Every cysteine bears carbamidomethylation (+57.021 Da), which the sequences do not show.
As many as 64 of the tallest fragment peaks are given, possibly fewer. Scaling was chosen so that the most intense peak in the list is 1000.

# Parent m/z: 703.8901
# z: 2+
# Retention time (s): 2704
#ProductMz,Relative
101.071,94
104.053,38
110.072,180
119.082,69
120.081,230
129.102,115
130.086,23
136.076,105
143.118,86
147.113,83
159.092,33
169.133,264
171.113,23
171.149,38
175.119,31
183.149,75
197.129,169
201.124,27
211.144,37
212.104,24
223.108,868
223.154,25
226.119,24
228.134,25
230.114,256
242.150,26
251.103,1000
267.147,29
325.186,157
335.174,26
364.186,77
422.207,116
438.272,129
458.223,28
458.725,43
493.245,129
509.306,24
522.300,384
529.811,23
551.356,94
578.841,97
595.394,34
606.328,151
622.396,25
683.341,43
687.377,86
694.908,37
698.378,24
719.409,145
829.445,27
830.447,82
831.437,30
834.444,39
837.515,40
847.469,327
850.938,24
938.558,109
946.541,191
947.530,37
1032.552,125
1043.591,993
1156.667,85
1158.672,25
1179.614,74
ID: SYLPVQLLASGMK
How sure: near certain
Close rivals: none
Mods: none | Bonds covered: 10 of 12 | Neutral mass: 1405.766 Da | Order not shown by the fragments: S1-Y2, G11-M12
Fragment matches: y(1) at 147.113 | y(3) at 335.174 | y(4) at 422.207 | y(5) at 493.245 | y(6) at 606.328 | y(7) at 719.409 | y(8) at 847.469 | y(9) at 946.541 | y(10) at 1043.591 | y(10)²⁺ at 522.300 | y(11) at 1156.667 | y(11)²⁺ at 578.841 | b(2) at 251.103 | b(3) at 364.186 | y(1)-H2O at 129.102 | y(1)-NH3 at 130.086 | y(8)-NH3 at 830.447 | a(2) at 223.108 | internal PV-CO at 169.133 | internal LP-CO at 183.149 | internal PV at 197.129 | internal LP at 211.144 | internal VQ at 228.134 | internal QL at 242.150 | internal PVQ at 325.186 | internal LPVQ at 438.272 | internal PVQLL at 551.356 | internal PVQLLA at 622.396 | immonium Q at 101.071 | immonium M at 104.053 | immonium Y at 136.076

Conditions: The sample under study is from Homo sapiens. The sample: run type: fraction series; strain: Hep3B; material: cells; health: hepatocellular carcinoma; method: Q Exactive, data-dependent LC-MS/MS; fraction: fraction 19. MS2 fragmentation method: HCD.